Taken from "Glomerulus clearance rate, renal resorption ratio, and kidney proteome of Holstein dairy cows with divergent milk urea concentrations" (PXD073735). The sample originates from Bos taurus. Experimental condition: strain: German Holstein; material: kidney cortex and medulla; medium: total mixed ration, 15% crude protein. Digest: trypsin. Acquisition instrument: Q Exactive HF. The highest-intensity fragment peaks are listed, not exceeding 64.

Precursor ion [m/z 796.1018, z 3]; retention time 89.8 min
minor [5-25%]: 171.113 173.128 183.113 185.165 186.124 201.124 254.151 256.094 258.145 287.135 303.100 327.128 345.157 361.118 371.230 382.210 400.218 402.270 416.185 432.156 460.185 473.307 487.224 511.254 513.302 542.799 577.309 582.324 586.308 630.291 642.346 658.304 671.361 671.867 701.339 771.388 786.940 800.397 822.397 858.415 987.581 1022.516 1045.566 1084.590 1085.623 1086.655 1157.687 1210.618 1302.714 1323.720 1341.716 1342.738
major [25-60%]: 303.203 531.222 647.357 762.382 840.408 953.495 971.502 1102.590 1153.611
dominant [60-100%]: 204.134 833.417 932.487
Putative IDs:
- ISAGALEESILSLGIVADC(pam)AVVGK: 0.99
Modifications: propionamide on C19
Theoretical neutral mass: 2385.2825 Da
Matched intensity: 76%
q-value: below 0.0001
Species: Bos taurus
Stretches of unproven order: I1-S2, A3-A5, S12-L13, G23-K24
Peak annotations: 833.42 -> y8, 932.49 -> y9, 204.13 -> y2, 1102.59 -> y11, 762.38 -> y7, 303.20 -> y3, 953.50 -> b10-H2O, 840.41 -> b9-H2O, 971.50 -> b10, 647.36 -> y6, 1153.61 -> b12-H2O, 402.27 -> y4, 173.13 -> a2, 400.22 -> b5, 201.12 -> b2, 1045.57 -> y10, 858.42 -> b9, 361.12 -> int. ADC(pam), 1341.72 -> b14, 1084.59 -> b11, 287.14 -> int. SAGA, 183.11 -> b2-H2O, 460.19 -> int. VADC(pam), 345.16 -> int. C(pam)AV, 258.15 -> int. SLG, 171.11 -> int. LG, 1323.72 -> b14-H2O, 382.21 -> b5-H2O, 186.12 -> y2-H2O, 771.39 -> b8, 473.31 -> y5, 642.35 -> b7, 513.30 -> b6, 1302.71 -> y13, 254.15 -> b3-H2O, 432.16 -> int. ADC(pam)A, 542.80 -> y11-H2O²⁺, 371.23 -> int. LSLG